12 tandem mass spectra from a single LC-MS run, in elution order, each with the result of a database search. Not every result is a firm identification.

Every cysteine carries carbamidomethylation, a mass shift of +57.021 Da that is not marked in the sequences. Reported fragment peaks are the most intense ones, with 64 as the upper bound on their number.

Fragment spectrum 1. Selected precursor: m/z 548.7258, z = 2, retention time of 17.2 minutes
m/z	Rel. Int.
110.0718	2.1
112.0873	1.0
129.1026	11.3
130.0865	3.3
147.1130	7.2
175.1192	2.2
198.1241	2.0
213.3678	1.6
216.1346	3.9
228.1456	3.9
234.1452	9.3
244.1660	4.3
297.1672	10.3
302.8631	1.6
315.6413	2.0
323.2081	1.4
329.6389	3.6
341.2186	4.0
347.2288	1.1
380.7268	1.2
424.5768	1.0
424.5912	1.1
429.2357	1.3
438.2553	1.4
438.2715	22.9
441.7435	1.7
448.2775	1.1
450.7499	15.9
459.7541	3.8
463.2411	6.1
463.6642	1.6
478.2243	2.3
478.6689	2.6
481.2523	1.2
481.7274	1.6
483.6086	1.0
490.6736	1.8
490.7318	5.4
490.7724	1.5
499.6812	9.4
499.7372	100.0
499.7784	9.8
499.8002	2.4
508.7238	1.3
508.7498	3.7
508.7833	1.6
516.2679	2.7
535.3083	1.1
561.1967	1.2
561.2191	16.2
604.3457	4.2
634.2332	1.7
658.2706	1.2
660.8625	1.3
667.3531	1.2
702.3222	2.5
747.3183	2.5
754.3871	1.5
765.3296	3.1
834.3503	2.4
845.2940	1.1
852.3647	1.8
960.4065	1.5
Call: S(ph)RS(ph)ASTISK (prob. 0.90); else S(ph)RSAS(ph)TISK (prob. 0.05)
Chemical formula: C37H71N13O21P2 | Monoisotopic mass: 1095.4363 Da | Taxon: Homo sapiens
What each peak is, taking the likeliest candidate: 147.1130 y1+, 234.1452 y2+, 347.2288 y3+, 448.2775 y4+, 535.3083 y5+, 129.1026 y1-H2O+, 130.0865 y1-NH3+, 216.1346 y2-H2O+, 765.3296 b7-H3PO4+, 845.2940 b7-H2O+, 852.3647 b8-H3PO4+, 499.7372 parent-H3PO4++, 112.0873 immonium R-NH3

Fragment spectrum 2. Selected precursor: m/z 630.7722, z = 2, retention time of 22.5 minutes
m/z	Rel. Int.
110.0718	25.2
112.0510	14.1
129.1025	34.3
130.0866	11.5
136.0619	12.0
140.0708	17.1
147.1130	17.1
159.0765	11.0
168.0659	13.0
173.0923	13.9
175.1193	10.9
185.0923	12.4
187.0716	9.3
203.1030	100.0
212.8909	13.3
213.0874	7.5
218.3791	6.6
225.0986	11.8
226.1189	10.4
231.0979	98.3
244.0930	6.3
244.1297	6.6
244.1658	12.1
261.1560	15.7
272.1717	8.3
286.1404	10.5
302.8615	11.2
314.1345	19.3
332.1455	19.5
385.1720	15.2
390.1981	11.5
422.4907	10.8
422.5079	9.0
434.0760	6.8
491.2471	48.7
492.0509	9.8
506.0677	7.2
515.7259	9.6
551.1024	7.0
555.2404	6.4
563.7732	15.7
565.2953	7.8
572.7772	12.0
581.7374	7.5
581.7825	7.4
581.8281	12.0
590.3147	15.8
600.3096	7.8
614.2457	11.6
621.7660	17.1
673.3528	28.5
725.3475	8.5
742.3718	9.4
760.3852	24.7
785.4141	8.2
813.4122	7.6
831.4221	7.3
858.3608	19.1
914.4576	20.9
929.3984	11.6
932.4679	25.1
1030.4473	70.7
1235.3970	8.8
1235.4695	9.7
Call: TETAST(ph)VTENK (prob. 0.75); else TETAS(ph)TVTENK (prob. 0.20)
Taxon: Homo sapiens
What each peak is, taking the likeliest candidate: 147.1130 y1+, 261.1560 y2+, 390.1981 y3+, 491.2471 y4+, 590.3147 y5+, 858.3608 y7+, 929.3984 y8+, 1030.4473 y9+, 515.7259 y9++, 231.0979 b2+, 332.1455 b3+, 129.1025 y1-H2O+, 130.0866 y1-NH3+, 244.1297 y2-NH3+, 673.3528 y6-H3PO4+, 760.3852 y7-H3PO4+, 831.4221 y8-H3PO4+, 932.4679 y9-H3PO4+, 213.0874 b2-H2O+, 314.1345 b3-H2O+, 385.1720 b4-H2O+, 203.1030 a2+, 581.7825 parent-H3PO4++, 621.7660 parent-H2O++, 159.0765 AS internal, 173.0923 TA internal, 244.0930 EN internal

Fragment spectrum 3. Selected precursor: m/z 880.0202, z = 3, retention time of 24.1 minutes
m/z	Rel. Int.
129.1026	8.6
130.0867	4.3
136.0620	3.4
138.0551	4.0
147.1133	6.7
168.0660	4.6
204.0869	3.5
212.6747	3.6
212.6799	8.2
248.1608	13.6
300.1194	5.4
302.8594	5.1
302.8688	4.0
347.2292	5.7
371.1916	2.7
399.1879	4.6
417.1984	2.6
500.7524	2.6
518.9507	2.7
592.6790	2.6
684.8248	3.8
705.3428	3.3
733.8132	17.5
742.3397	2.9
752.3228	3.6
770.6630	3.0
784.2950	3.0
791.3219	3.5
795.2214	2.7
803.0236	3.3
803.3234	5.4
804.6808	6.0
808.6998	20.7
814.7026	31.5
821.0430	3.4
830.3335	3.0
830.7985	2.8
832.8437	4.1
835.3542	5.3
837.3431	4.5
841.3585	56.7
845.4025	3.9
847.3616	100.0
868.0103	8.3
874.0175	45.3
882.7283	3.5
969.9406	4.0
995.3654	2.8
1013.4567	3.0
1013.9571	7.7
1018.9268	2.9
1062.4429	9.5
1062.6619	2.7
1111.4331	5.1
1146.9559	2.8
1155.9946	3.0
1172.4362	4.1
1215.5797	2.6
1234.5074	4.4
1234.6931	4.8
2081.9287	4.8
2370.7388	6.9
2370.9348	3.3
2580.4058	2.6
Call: ETSVSKEDT(ph)DHEEKAS(ph)NEDVTK (prob. 0.95)
Chemical formula: C99H162N28O52P2 | Monoisotopic mass: 2637.0368 Da | Taxon: Homo sapiens
What each peak is: 147.1133 y1+, 248.1608 y2+, 347.2292 y3+, 705.3428 y6+, 733.8132 y12++, 791.3219 y13++, 1111.4331 y18++, 803.3234 y20+++, 417.1984 b4+, 1172.4362 b10+, 784.2950 b13++, 129.1026 y1-H2O+, 130.0867 y1-NH3+, 845.4025 y8-H3PO4+, 684.8248 y12-H3PO4++, 742.3397 y13-H3PO4++, 832.8437 y14-H3PO4++, 1018.9268 y17-H3PO4++, 1062.4429 y18-H3PO4++, 300.1194 b3-H2O+, 399.1879 b4-H2O+, 1146.9559 b20-H3PO4++, 847.3616 parent-H3PO4+++, 874.0175 parent-H2O+++

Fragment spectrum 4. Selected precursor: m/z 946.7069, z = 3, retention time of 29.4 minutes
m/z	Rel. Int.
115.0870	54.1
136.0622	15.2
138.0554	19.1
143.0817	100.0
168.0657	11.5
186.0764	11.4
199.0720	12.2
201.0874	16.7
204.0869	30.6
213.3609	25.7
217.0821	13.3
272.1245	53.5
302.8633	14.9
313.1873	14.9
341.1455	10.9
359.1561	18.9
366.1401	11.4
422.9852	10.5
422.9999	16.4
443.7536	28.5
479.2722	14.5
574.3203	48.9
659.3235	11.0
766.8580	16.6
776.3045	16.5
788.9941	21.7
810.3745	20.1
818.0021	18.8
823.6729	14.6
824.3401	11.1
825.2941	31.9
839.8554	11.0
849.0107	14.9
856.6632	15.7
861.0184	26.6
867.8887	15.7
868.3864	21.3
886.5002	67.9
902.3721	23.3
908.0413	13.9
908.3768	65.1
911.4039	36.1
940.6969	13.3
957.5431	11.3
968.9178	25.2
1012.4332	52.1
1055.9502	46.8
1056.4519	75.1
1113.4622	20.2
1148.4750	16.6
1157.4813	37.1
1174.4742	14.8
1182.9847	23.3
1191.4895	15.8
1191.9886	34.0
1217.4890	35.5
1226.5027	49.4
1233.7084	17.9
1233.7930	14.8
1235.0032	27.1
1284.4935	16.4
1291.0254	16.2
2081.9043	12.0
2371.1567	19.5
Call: AAESSS(ph)DSSDSDSSEDDEAPSKPAGTTK (prob. 0.55); else AAESS(ph)SDSSDSDSSEDDEAPSKPAGTTK (prob. 0.40)
Taxon: Homo sapiens
What each peak is, taking the likeliest candidate: 574.3203 y6+, 886.5002 y9+, 443.7536 y9++, 957.5431 y10+, 479.2722 y10++, 766.8580 y15++, 810.3745 y16++, 867.8887 y17++, 911.4039 y18++, 968.9178 y19++, 1012.4332 y20++, 1055.9502 y21++, 1113.4622 y22++, 143.0817 b2+, 272.1245 b3+, 359.1561 b4+, 1191.4895 y24-H3PO4++, 1235.0032 y25-H3PO4++, 341.1455 b4-H2O+, 115.0870 a2+, 940.6969 parent-H2O+++, 199.0720 ES-H2O internal, 201.0874 AE internal, 217.0821 ES internal, 313.1873 PSK internal, 868.3864 y17++ iso1, 1056.4519 y21++ iso1, 1191.9886 y24-H3PO4++ iso1

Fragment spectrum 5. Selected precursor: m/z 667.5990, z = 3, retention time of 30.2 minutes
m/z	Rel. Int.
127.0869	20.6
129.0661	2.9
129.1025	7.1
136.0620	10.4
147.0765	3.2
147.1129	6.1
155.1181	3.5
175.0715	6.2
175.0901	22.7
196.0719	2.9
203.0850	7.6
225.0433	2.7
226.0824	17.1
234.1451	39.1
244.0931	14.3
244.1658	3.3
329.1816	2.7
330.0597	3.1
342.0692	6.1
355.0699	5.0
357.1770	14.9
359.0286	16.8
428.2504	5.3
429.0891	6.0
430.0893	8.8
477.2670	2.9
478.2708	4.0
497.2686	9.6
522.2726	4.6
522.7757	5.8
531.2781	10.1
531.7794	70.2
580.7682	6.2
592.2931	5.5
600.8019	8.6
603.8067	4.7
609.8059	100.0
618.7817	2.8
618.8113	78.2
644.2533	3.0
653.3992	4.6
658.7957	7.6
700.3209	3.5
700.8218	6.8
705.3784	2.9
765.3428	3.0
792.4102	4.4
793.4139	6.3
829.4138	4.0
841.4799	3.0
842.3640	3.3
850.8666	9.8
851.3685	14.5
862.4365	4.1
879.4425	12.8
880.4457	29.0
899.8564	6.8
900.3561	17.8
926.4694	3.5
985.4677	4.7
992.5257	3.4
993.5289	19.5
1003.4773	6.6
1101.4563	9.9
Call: AMGDEDS(ph)GDSDTSPKPSPK (prob. 0.75); else AMGDEDSGDS(ph)DTSPKPSPK (prob. 0.10)
Taxon: Homo sapiens
What each peak is, taking the likeliest candidate: 147.1129 y1+, 244.1658 y2+, 428.2504 y4+, 653.3992 y6+, 841.4799 y8+, 522.2726 y10++, 899.8564 y17++, 203.0850 b2+, 129.1025 y1-H2O+, 700.3209 y14-H3PO4++, 850.8666 y17-H3PO4++, 175.0901 a2+, 522.7757 y10++ iso1, 851.3685 y17-H3PO4++ iso1

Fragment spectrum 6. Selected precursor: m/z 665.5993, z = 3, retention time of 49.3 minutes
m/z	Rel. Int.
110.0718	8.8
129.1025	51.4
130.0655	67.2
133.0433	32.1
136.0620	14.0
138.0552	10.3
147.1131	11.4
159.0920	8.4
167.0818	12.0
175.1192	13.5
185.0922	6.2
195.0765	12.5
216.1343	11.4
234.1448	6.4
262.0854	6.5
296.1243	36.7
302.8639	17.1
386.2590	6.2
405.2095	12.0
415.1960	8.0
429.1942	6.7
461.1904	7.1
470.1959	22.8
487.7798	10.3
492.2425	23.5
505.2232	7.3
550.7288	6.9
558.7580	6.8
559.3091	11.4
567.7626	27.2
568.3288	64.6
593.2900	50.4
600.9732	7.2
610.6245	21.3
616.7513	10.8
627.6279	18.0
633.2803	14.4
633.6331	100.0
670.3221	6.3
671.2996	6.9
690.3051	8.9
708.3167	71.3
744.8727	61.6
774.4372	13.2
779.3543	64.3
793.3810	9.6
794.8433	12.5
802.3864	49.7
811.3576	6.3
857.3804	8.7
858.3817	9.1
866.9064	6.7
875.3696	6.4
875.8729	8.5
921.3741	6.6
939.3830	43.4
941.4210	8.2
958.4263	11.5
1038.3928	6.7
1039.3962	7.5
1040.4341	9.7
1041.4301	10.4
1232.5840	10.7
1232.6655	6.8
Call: KSPS(ph)SDSWTCADTSTER (prob. 0.35); else KSPSS(ph)DSWTCADTSTER (prob. 0.30); else KSPSSDS(ph)WTCADTSTER (prob. 0.25); else KS(ph)PSSDSWTCADTSTER (prob. 0.10)
Taxon: Homo sapiens
What each peak is, taking the likeliest candidate: 175.1192 y1+, 405.2095 y3+, 492.2425 y4+, 593.2900 y5+, 708.3167 y6+, 779.3543 y7+, 939.3830 y8+, 470.1959 y8++, 1040.4341 y9+, 216.1343 b2+, 690.3051 y6-H2O+, 921.3741 y8-H2O+, 461.1904 y8-H2O++, 671.2996 b7-H3PO4+, 857.3804 b8-H3PO4+, 429.1942 b8-H3PO4++, 958.4263 b9-H3PO4+, 1038.3928 b9-H2O+, 133.0433 immonium C(cam), 159.0920 immonium W, 858.3817 b8-H3PO4+ iso1, 1039.3962 b9-H2O+ iso1, 1041.4301 y9+ iso1

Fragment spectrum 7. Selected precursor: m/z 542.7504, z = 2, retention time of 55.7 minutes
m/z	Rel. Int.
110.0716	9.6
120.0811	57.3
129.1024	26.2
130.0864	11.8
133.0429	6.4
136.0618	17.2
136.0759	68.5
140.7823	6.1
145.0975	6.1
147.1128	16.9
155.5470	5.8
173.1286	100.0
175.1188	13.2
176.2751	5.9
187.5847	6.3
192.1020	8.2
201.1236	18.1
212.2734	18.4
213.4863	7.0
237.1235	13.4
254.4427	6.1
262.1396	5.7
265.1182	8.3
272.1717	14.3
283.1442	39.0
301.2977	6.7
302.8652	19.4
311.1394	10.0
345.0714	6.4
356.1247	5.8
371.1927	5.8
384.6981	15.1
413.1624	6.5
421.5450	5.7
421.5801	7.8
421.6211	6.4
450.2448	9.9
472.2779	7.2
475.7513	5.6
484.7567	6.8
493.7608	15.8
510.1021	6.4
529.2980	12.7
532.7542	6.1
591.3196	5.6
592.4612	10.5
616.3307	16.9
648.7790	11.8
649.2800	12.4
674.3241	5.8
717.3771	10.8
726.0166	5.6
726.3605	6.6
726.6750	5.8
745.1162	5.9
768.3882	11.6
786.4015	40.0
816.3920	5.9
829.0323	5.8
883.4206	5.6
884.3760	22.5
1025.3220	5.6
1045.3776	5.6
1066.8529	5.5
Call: SIS(ph)TSGPLDK (prob. 0.98)
Chemical formula: C42H74N11O20P | Monoisotopic mass: 1083.4849 Da | Taxon: Homo sapiens
What each peak is: 147.1128 y1+, 262.1396 y2+, 472.2779 y4+, 529.2980 y5+, 616.3307 y6+, 717.3771 y7+, 884.3760 y8+, 201.1236 b2+, 129.1024 y1-H2O+, 130.0864 y1-NH3+, 786.4015 y8-H3PO4+, 450.2448 y9-H3PO4++, 371.1927 b4-H3PO4+, 173.1286 a2+, 493.7608 parent-H3PO4++

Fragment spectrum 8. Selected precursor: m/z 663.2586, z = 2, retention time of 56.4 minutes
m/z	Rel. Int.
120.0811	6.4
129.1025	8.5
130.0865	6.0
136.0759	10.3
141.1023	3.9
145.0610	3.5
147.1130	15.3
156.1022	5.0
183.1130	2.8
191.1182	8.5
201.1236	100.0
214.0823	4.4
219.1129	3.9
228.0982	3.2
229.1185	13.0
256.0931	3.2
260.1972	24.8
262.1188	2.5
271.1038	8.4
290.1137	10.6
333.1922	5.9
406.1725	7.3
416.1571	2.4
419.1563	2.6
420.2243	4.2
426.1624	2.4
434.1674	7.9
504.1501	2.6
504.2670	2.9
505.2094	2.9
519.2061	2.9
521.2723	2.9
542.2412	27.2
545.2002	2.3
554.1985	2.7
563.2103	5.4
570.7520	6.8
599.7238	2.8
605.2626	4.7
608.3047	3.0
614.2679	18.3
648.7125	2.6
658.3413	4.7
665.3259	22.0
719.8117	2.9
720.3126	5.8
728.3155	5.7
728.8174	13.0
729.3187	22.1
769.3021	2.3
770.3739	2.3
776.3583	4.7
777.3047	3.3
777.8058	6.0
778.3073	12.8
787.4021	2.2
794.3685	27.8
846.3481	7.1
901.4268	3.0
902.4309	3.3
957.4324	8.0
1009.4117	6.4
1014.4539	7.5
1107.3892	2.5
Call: SGS(ph)GYEGSTSWK (prob. 0.99)
Chemical formula: C53H77N14O24P | Monoisotopic mass: 1324.4973 Da | Taxon: Homo sapiens
What each peak is: 147.1130 y1+, 333.1922 y2+, 420.2243 y3+, 521.2723 y4+, 608.3047 y5+, 665.3259 y6+, 794.3685 y7+, 957.4324 y8+, 1014.4539 y9+, 145.0610 b2+, 129.1025 y1-H2O+, 130.0865 y1-NH3+, 776.3583 y7-H2O+, 542.2412 y10-H3PO4++, 570.7520 y11-H3PO4++, 214.0823 b3-H3PO4+, 271.1038 b4-H3PO4+, 434.1674 b5-H3PO4+, 563.2103 b6-H3PO4+, 614.2679 parent-H3PO4++, 136.0759 immonium Y

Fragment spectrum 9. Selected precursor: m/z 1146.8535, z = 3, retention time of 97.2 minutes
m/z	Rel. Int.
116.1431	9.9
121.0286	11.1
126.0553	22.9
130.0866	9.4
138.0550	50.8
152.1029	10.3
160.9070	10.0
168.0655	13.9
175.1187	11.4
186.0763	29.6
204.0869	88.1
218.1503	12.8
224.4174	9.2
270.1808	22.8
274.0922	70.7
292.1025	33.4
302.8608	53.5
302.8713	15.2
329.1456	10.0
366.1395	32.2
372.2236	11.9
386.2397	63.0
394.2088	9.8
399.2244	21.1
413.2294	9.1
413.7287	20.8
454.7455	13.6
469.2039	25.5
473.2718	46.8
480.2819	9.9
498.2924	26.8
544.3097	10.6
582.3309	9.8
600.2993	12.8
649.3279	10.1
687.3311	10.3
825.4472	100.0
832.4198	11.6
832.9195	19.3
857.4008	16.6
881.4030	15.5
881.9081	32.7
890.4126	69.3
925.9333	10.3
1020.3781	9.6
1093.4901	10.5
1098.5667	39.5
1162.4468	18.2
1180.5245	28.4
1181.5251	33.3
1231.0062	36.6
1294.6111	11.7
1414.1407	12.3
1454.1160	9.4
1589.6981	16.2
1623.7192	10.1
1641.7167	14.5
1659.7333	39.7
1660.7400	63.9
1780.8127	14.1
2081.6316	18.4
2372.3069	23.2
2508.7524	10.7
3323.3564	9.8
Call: VGIVEPSSATSGDSDDAAPSGSGTLSST(ph)PPSASPAAK (prob. 0.75); else VGIVEPSSATSGDSDDAAPSGSGTLSS(ph)TPPSASPAAK (prob. 0.10)
Taxon: Homo sapiens
What each peak is, taking the likeliest candidate: 218.1503 y2+, 386.2397 y4+, 473.2718 y5+, 544.3097 y6+, 825.4472 y9+, 413.2294 y9++, 1093.4901 y11+, 1180.5245 y12+, 890.4126 y19++, 925.9333 y20++, 1641.7167 y35++, 270.1808 b3+, 498.2924 b5+, 1659.7333 b18+, 130.0866 y1-NH3+, 454.7455 y10-H3PO4++, 881.4030 y19-H2O++, 480.2819 b5-H2O+, 329.1456 PSGS internal, 399.2244 GIVE internal, 1181.5251 y12+ iso1, 1660.7400 b18+ iso1

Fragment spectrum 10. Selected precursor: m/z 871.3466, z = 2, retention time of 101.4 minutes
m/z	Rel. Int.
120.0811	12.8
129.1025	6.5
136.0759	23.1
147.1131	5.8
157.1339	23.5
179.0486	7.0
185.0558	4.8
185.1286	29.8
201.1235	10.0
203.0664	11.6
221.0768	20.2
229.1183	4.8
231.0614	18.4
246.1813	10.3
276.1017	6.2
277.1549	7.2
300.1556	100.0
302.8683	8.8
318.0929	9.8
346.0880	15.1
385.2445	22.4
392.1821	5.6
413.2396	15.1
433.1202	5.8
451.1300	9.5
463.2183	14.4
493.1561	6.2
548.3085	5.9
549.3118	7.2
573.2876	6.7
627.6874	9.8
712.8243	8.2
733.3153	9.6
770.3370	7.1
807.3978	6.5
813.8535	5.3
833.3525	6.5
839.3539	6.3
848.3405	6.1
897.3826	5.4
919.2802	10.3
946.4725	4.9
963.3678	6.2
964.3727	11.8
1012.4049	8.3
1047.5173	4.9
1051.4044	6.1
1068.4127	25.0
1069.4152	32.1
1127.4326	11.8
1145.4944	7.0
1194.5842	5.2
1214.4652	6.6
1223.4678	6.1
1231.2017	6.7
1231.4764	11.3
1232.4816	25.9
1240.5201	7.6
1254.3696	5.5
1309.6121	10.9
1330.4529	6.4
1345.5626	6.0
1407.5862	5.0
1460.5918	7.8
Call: LADLYGS(ph)KDTFDDDS (prob. 0.55); else LADLYGSKDT(ph)FDDDS (prob. 0.35)
Taxon: Homo sapiens
What each peak is, taking the likeliest candidate: 221.0768 y2+, 451.1300 y4+, 185.1286 b2+, 300.1556 b3+, 413.2396 b4+, 203.0664 y2-H2O+, 318.0929 y3-H2O+, 433.1202 y4-H2O+, 1068.4127 y10-H3PO4+, 1231.4764 y11-H3PO4+, 157.1339 a2+, 385.2445 a4+, 346.0880 DDD internal, 392.1821 DLY internal, 463.2183 ADLY internal, 493.1561 FDDD internal, 120.0811 immonium F, 136.0759 immonium Y, 1069.4152 y10-H3PO4+ iso1

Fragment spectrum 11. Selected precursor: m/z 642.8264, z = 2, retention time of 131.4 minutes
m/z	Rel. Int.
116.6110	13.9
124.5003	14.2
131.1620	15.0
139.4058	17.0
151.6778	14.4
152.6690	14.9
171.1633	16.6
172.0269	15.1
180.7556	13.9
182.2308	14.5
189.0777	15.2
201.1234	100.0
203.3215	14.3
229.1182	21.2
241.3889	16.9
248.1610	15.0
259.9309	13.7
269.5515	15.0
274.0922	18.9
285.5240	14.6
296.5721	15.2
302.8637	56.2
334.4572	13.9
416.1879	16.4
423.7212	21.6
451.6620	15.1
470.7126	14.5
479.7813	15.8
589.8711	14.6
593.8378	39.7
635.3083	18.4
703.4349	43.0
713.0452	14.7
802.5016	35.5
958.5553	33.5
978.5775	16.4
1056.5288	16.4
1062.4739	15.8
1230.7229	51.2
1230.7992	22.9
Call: DLS(ph)SVQTLLTK (prob. 0.60); else DLSS(ph)VQTLLTK (prob. 0.30)
Taxon: Homo sapiens
What each peak is, taking the likeliest candidate: 248.1610 y2+, 703.4349 y6+, 802.5016 y7+, 1056.5288 y9+, 229.1182 b2+, 958.5553 y9-H3PO4+, 479.7813 y9-H3PO4++, 201.1234 a2+, 593.8378 parent-H3PO4++

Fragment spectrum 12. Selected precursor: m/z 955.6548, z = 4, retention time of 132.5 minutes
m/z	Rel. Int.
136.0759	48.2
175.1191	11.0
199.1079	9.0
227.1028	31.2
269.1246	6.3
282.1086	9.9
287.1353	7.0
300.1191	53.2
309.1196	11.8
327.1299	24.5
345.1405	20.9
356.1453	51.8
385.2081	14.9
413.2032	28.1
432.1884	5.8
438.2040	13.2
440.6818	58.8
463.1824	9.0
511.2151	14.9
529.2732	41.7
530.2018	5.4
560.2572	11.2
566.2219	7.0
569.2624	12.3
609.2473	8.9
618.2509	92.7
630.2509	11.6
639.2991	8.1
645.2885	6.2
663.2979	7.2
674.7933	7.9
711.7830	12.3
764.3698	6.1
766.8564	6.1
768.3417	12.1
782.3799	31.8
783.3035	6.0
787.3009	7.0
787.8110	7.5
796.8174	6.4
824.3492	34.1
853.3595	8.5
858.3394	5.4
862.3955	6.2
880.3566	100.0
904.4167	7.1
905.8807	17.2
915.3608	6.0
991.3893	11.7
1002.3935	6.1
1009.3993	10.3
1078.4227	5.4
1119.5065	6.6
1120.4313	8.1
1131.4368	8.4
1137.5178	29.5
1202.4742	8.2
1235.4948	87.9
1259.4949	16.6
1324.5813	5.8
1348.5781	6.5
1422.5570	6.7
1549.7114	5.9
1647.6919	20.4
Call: ESQPS(ph)PPAQEAGYSTLAQSYPSDLPEEPSS(ph)PQER (prob. 0.75); else ESQPS(ph)PPAQEAGYSTLAQSYPSDLPEEPS(ph)SPQER (prob. 0.15)
Taxon: Homo sapiens
What each peak is, taking the likeliest candidate: 175.1191 y1+, 529.2732 y4+, 783.3035 y6+, 880.3566 y7+, 440.6818 y7++, 1009.3993 y8+, 1235.4948 y10+, 618.2509 y10++, 1348.5781 y11+, 674.7933 y11++, 1647.6919 y14+, 824.3492 y14++, 905.8807 y15++, 345.1405 b3+, 1002.3935 b9+, 1131.4368 b10+, 1202.4742 b11+, 1259.4949 b12+, 1422.5570 b13+, 287.1353 y2-NH3+, 782.3799 y7-H3PO4+, 991.3893 y8-H2O+, 1120.4313 y9-H2O+, 1137.5178 y10-H3PO4+, 569.2624 y10-H3PO4++, 609.2473 y10-H2O++, 1549.7114 y14-H3PO4+, 327.1299 b3-H2O+, 511.2151 b5-H3PO4+, 904.4167 b9-H3PO4+, 1324.5813 b13-H3PO4+, 199.1079 PE-CO internal, 227.1028 PE internal, 282.1086 PSD-H2O internal, 300.1191 PSD internal, 356.1453 PEE internal, 413.2032 PSDL internal, 463.1824 YPSD internal, 530.2018 PS(ph)PPA internal, 639.2991 PSDLPE internal, 136.0759 immonium Y

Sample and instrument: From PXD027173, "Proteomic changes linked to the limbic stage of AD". In terms of species, the sample is from Homo sapiens. Recorded for this sample: material: brain tissue, entorhinal cortex; clinical group: Alzheimer's disease (Braak stage III-IV); extract: Fe(III)-IMAC phosphopeptide enrichment. For digestion, trypsin was used. The peptide ions were fragmented by HCD; the mass spectrometer was Q Exactive HF.